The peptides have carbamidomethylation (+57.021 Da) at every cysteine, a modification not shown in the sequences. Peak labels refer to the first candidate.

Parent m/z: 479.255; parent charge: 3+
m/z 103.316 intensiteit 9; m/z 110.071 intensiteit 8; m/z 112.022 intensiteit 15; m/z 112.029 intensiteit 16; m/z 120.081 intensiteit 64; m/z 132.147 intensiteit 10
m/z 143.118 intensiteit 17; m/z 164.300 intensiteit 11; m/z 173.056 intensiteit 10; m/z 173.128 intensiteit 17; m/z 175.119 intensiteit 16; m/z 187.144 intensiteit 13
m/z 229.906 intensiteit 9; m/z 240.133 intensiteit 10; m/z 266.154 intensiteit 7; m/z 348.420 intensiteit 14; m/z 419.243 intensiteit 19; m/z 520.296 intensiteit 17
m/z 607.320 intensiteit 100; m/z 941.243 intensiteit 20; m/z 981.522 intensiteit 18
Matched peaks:
ion	m/z
y(1)	175.12
y(3)	419.24
y(4)	520.30
y(5)	607.32
b(2)	173.06
Interpretation: DGLESLTLSTMIR
Confidence: 90%
PTMs: none
Chemical formula: C60H106N16O22S
Monoisotopic mass: 1434.7388 Da
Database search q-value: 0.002
From protein: Peptidase M16 domain-containing protein (TPE_0594, S5ZSN0)

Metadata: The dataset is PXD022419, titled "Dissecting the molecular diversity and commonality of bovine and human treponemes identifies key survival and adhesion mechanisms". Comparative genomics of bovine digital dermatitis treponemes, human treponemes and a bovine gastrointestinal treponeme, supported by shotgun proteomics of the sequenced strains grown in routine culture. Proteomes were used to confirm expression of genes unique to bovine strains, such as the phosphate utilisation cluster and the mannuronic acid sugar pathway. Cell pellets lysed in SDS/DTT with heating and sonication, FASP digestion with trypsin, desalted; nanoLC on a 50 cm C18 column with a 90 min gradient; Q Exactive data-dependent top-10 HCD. Sample details: organism: Treponema pedis; material: cell pellet. Protease used: trypsin. Acquisition was done on Q Exactive.